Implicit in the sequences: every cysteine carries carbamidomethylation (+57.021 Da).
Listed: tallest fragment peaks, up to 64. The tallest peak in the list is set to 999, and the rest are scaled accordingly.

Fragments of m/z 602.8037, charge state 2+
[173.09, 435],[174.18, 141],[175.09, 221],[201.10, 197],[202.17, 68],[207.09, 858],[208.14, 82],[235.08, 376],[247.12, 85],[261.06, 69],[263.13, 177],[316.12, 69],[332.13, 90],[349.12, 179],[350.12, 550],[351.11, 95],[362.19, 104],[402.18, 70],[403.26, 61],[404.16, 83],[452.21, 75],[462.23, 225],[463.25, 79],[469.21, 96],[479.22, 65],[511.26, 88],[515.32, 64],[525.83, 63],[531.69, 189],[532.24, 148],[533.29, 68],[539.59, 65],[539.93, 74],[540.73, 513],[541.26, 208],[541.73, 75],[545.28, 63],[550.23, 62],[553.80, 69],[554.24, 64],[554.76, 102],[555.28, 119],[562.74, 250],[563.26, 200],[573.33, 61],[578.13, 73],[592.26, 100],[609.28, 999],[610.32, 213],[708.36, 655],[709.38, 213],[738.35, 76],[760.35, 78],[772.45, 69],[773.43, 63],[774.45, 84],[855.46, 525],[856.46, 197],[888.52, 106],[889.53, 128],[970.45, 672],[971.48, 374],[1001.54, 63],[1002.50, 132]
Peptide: SFDFVFISSR
Assignment confidence: 0.99
Also possible: n/a
Monoisotopic mass: 1203.5924 Da | Bond coverage: 7 of 9 | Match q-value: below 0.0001 | Protein's organism: Trichodesmium erythraeum | Neutral mass: 1203.593 Da | Residues the ladder does not order: S1-F2
Peaks accounted for:
609.28  y5
207.09  a2
970.45  y8
708.36  y6
350.12  b3
855.46  y7
235.08  b2
971.48  y8 iso1
462.23  y4
175.09  y1
709.38  y6 iso1
610.32  y5 iso1
349.12  y3
1002.50  a9
592.26  y5-NH3
469.21  a4
351.11  b3 iso1
332.13  b3-H2O or y3-NH3
463.25  y4 iso1
578.13  b5-H2O
479.22  b4-H2O
550.23  y9-H2O^2+

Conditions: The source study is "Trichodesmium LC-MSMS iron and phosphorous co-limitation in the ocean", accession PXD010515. Species: Trichodesmium erythraeum IMS101. Sample conditions: strain: IMS101. Protein digestion was performed with trypsin. Instrument: Orbitrap Fusion. Expect fragment mass errors of up to 0.5 m/z.